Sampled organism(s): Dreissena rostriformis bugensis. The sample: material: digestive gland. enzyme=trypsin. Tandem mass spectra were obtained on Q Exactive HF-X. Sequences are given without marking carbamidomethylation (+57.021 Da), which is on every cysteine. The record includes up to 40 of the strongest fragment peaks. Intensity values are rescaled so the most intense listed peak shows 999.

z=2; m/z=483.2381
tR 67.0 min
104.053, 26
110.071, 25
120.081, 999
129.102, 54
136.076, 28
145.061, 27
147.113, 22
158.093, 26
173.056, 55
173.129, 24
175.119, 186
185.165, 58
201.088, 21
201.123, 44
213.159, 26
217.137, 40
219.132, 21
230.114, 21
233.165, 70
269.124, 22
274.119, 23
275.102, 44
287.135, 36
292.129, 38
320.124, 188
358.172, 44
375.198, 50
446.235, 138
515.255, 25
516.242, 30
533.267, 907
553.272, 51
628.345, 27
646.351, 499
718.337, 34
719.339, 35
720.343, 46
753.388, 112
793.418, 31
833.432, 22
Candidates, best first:
* DGFISAAER, probability 0.99
PTMs: none
Cleavages seen: 6 of 8
Neutral mass: 964.462 Da
Order taken from the database: D1-G2, A7-E8
Peak labels: imm(F) (120.081), y5 (533.267), y6 (646.351), b3 (320.124), y1 (175.119), y4 (446.235), b2 (173.056), y3 (375.198), int(IS) (201.123), y3-17 (358.172), a3 (292.129), y2-17 (287.135), y7 (793.418), y5-17 (516.242), a2 (145.061), y6-18 (628.345), y1-17 (158.093), y5-18 (515.255), int(IS-28) (173.129), int(AE) (201.088), int(SAA) (230.114)